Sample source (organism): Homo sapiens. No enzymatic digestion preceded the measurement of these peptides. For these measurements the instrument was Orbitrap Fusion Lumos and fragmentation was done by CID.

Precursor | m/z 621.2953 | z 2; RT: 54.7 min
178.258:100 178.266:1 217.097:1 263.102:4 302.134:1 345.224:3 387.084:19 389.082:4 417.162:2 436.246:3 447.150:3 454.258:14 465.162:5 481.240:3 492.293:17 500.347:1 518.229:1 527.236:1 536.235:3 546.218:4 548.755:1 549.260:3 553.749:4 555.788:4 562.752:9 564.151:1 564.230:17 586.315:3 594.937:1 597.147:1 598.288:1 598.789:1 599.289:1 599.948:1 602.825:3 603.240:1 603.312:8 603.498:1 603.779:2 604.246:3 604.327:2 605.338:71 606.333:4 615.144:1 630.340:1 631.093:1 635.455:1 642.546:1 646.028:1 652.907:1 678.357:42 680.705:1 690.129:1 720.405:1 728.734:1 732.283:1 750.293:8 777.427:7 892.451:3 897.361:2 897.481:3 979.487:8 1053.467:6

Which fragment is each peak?
y6	678.357
y4	492.293
b5	564.230
b10++	562.752
y9	979.487
b7	750.293
y7	777.427
b9	1053.467
b4	465.162
b5-H2O	546.218
b2	263.102
b10-H2O++	553.749
y9-H2O++	481.240
y8	892.451
a5	536.235
y3	345.224
b4-H2O	447.150
b8	897.361
int. DSDV	417.162
b9-H2O++	518.229
b9++	527.236
int. SDV	302.134
b7-H2O	732.283
b6-H2O	603.240

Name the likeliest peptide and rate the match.
FDSDVGEFRAV (prob. 99%)